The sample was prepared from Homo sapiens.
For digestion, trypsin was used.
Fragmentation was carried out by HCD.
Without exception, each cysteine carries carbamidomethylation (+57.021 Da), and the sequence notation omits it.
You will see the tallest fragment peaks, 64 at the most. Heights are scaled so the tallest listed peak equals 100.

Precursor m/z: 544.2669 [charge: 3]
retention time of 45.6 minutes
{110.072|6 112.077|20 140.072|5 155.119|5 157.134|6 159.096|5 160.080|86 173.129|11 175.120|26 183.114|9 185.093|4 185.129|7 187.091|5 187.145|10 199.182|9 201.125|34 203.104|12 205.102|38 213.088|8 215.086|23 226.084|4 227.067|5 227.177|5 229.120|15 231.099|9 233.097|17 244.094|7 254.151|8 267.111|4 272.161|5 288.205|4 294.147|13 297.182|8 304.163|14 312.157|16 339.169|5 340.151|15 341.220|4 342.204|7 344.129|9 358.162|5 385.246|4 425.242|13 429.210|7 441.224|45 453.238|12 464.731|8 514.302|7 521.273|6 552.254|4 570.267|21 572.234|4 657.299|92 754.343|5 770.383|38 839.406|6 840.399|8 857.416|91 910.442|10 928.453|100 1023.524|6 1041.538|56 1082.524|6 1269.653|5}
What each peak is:
110.072	immonium H
157.134	int. LA-CO
173.129	int. SL-CO
175.120	y1+
183.114	int. SL-H2O
185.129	int. LA
199.182	int. LL-CO
201.125	int. SL
203.104	int. TE-CO
205.102	a2+
213.088	int. TE-H2O
215.086	b2-H2O+
227.177	int. LL
229.120	int. N[Deamidated]L
231.099	int. TE
233.097	b2+
254.151	int. LAS-H2O
267.111	int. EH
272.161	int. LAS
304.163	y2+
340.151	int. EN[Deamidated]L-H2O
342.204	int. N[Deamidated]LL
344.129	b3-H2O+
358.162	int. EN[Deamidated]L
385.246	int. LLAS
429.210	y7++
441.224	y3+
464.731	y8++
521.273	y9++
552.254	y4-H2O+
570.267	y4+
657.299	y5+
770.383	y6+
839.406	y7-H2O+
857.416	y7+
910.442	y8-H2O+
928.453	y8+
1023.524	y9-H2O+
1041.538	y9+
1269.653	y11+
Proposed sequence: MTEN[Deamidated]LLASLSEHER (prob. 0.95)
Protein: GATOR1 complex protein NPRL3 (NPRL3, Q12980); Protein positions: 482-495; Order not shown by the fragments: M1-T2, N4-L5